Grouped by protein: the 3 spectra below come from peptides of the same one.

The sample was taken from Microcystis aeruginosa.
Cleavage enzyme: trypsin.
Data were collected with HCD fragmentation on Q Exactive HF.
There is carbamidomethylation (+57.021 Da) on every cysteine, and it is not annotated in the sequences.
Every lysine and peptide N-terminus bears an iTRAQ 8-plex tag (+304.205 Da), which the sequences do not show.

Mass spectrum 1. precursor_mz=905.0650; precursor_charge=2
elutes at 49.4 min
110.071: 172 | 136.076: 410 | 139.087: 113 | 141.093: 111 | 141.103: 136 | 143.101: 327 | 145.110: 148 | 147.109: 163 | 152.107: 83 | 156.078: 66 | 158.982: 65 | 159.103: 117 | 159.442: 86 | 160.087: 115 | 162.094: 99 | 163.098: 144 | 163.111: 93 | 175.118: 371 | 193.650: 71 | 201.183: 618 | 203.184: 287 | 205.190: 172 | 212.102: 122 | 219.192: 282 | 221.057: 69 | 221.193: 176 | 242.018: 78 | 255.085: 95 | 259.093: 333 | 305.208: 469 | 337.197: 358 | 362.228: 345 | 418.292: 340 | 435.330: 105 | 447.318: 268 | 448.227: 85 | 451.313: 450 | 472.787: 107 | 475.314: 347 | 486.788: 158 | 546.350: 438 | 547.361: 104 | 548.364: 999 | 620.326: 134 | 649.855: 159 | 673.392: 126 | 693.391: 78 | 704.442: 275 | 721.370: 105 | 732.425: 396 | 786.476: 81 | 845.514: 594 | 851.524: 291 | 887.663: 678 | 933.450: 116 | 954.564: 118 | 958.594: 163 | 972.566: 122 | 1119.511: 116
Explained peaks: {"intact tag": 305.208, "b1": 362.228, "a2": 447.318, "y1": 451.313, "b2": 475.314, "b3": 546.350, "y2": 548.364, "b4": 732.425, "b5": 845.514, "y5": 851.524, "b6": 958.594}
Assignment: GLAWLIFGVPK - 99%

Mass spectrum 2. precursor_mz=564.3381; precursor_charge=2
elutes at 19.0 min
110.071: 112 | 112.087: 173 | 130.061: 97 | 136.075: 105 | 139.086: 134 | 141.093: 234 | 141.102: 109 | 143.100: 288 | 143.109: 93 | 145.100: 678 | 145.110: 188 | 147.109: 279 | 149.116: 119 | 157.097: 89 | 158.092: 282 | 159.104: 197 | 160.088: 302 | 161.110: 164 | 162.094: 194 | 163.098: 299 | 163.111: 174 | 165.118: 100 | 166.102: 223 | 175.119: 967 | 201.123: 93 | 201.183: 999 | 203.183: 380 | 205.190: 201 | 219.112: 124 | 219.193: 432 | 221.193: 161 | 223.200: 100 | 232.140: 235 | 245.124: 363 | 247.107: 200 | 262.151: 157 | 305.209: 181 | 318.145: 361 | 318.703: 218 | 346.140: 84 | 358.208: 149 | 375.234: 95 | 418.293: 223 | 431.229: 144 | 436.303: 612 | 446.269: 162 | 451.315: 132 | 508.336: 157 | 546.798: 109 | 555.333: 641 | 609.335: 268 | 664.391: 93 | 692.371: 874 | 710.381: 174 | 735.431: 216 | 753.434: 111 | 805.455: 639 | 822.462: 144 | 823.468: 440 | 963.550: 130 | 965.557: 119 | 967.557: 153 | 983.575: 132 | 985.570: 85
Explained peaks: {"imm(R-NH3)": 112.087, "imm(Y)": 136.075, "y1-NH3": 158.092, "y1": 175.119, "y2-NH3": 245.124, "y2": 262.151, "y3-NH3": 358.208, "y3": 375.234, "b1": 418.293, "y4": 446.269, "prec-H2O(2+)": 555.333, "y5": 609.335, "b3-H2O": 664.391, "y6-H2O": 692.371, "y6": 710.381, "b4-H2O": 735.431, "b4": 753.434}
Assignment: LTYAISR - 99%

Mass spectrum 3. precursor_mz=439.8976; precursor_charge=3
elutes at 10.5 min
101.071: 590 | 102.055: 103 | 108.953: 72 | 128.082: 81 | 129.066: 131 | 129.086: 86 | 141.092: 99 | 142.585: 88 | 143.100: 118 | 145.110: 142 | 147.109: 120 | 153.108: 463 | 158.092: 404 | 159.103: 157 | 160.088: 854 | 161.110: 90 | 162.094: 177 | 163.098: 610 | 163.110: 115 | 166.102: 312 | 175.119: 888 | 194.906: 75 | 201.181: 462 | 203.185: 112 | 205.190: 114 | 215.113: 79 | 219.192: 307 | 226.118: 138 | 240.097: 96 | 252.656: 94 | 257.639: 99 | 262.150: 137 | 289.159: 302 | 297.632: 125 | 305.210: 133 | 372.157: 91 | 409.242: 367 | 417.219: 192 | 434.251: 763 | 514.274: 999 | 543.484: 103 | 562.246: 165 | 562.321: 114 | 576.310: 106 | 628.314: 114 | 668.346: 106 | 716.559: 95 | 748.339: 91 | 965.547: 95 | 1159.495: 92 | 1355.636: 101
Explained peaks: {"imm(Q)": 101.071, "imm(E)": 102.055, "y1-NH3": 158.092, "y1": 175.119, "y2-NH3": 215.113, "y5(2+)": 257.639, "y3": 289.159, "intact tag": 305.210, "y4": 417.219, "b1": 434.251, "y5": 514.274, "b2": 562.321, "y6": 628.314}
Assignment: EQQNPQGGR - 99%

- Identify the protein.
  Ferredoxin--NADP reductase (petH, B0JT35).

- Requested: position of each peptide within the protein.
  GLAWLIFGVPK (281-291), LTYAISR (314-320), EQQNPQGGR (321-329).

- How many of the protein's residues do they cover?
  Covered residues: 27/399 (7%).